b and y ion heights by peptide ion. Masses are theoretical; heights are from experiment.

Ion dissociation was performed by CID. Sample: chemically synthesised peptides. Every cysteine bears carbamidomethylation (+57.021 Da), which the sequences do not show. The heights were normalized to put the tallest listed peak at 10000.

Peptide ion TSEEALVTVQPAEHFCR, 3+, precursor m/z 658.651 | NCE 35
- (189.0870,93) [b2]
- (310.1421,35) [y4²⁺]
- (318.1296,178) [b3]
- (335.1496,62) [y2]
- (374.6634,27) [y5²⁺]
- (410.1819,85) [y6²⁺]
- (447.1722,580) [b4]
- (458.7083,1521) [y7²⁺]
- (482.2180,401) [y3]
- (518.2093,865) [b5]
- (522.7376,1421) [y8²⁺]
- (572.2719,3684) [y9²⁺]
- (619.2769,270) [y4]
- (622.7957,10000) [y10²⁺]
- (631.2933,2391) [b6]
- (672.3299,8286) [y11²⁺]
- (728.8719,5864) [y12²⁺]
- (730.3618,3569) [b7]
- (748.3195,100) [y5]
- (764.3904,4084) [y13²⁺]
- (819.3566,128) [y6]
- (820.4017,197) [b15²⁺]
- (828.9117,3767) [y14²⁺]
- (831.4094,849) [b8]
- (893.4330,6650) [y15²⁺]
- (916.4094,1127) [y7]
- (930.4778,396) [b9]
- (936.9491,551) [y16²⁺]
- (1044.4680,202) [y8]
- (1058.5364,164) [b10]
- (1143.5364,30) [y9]
- (1155.5892,7) [b11]
- (1244.5841,17) [y10]
- (1355.6689,7) [b13]

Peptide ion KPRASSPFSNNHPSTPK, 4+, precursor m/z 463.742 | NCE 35
- (147.1128,63) [y1]
- (151.7693,2) [b4³⁺]
- (173.1103,29) [y3²⁺]
- (180.7799,3) [b5³⁺]
- (226.1550,192) [b2]
- (227.1503,50) [b4²⁺]
- (242.1415,14) [b7³⁺]
- (244.1656,280) [y2]
- (260.8048,8) [y7³⁺]
- (265.1526,488) [y5²⁺]
- (270.6663,37) [b5²⁺]
- (314.1823,297) [b6²⁺]
- (320.1750,5) [b9³⁺]
- (333.6821,162) [y6²⁺]
- (345.2133,163) [y3]
- (358.1893,50) [b10³⁺]
- (362.7086,212) [b7²⁺]
- (382.2561,95) [b3]
- (390.7036,362) [y7²⁺]
- (396.2036,123) [b11³⁺]
- (409.2035,2330) [y11³⁺]
- (432.2453,534) [y4]
- (436.2429,1470) [b8²⁺]
- (438.2142,185) [y12³⁺]
- (441.8899,1188) [b12³⁺]
- (447.7250,508) [y8²⁺]
- (453.2932,384) [b4]
- (474.2408,82) [b13³⁺]
- (479.7589,88) [b9²⁺]
- (490.9039,55) [y14³⁺]
- (491.2411,941) [y9²⁺]
- (503.2515,115) [b14³⁺]
- (529.2980,2339) [y5]
- (536.7803,334) [b10²⁺]
- (536.9341,334) [b15³⁺]
- (540.3253,67) [b5]
- (542.9376,215) [y15³⁺]
- (564.7753,892) [y10²⁺]
- (575.2885,10000) [y16³⁺]
- (593.8018,898) [b11²⁺]
- (613.3016,1356) [y11²⁺]
- (627.3573,188) [b6]
- (656.8177,118) [y12²⁺]
- (662.3312,379) [b12²⁺]
- (666.3569,124) [y6]
- (700.3337,37) [y13²⁺]
- (724.4100,18) [b7]
- (735.8522,16) [y14²⁺]
- (754.3737,14) [b14²⁺]
- (780.3999,91) [y7]
- (804.8975,83) [b15²⁺]
- (813.9028,16) [y15²⁺]
- (853.4239,19) [b16²⁺]
- (871.4785,15) [b8]
- (894.4428,16) [y8]
- (981.4749,25) [y9]

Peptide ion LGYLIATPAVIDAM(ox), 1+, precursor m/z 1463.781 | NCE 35
- (447.2602,95) [b4]
- (465.2014,137) [y4]
- (560.3442,292) [b5]
- (564.2698,303) [y5]
- (631.3813,497) [b6]
- (732.3597,10000) [y7]
- (732.4291,10000) [b7]
- (829.4818,458) [b8]
- (833.4073,3071) [y8]
- (900.5189,1092) [b9]
- (904.4445,1826) [y9]
- (999.5873,3096) [b10]
- (1017.5285,470) [y10]
- (1112.6714,2930) [b11]
- (1130.6125,646) [y11]
- (1227.6984,2225) [b12]
- (1293.6759,360) [y12]
- (1298.7355,3489) [b13]
- (1350.6974,117) [y13]

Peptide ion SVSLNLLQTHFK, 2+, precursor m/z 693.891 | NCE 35
- (274.1397,490) [b3]
- (294.1812,1079) [y2]
- (387.2189,466) [y6²⁺]
- (387.2238,466) [b4]
- (431.2401,1082) [y3]
- (443.7609,73) [y7²⁺]
- (500.7823,1417) [y8²⁺]
- (501.2667,1417) [b5]
- (532.2878,3394) [y4]
- (547.3036,138) [b10²⁺]
- (557.3244,1721) [y9²⁺]
- (600.8404,10000) [y10²⁺]
- (614.3508,848) [b6]
- (620.8379,69) [b11²⁺]
- (650.3746,392) [y11²⁺]
- (660.3464,3667) [y5]
- (727.4349,356) [b7]
- (773.4304,5718) [y6]
- (855.4935,398) [b8]
- (886.5145,2957) [y7]
- (956.5411,328) [b9]
- (1000.5574,4702) [y8]
- (1093.6000,1255) [b10]
- (1113.6415,715) [y9]
- (1200.6736,2286) [y10]
- (1240.6685,997) [b11]

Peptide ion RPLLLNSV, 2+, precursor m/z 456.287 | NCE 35
- (205.1183,2295) [y2]
- (254.1611,1465) [b2]
- (297.2103,120) [b5²⁺]
- (319.1612,1392) [y3]
- (354.2318,639) [b6²⁺]
- (367.2452,854) [b3]
- (397.7478,10000) [b7²⁺]
- (432.2453,1954) [y4]
- (480.3293,3696) [b4]
- (545.3293,326) [y5]
- (593.4133,4006) [b5]
- (658.4134,540) [y6]
- (707.4563,4182) [b6]
- (755.4662,6) [y7]
- (794.4883,2944) [b7]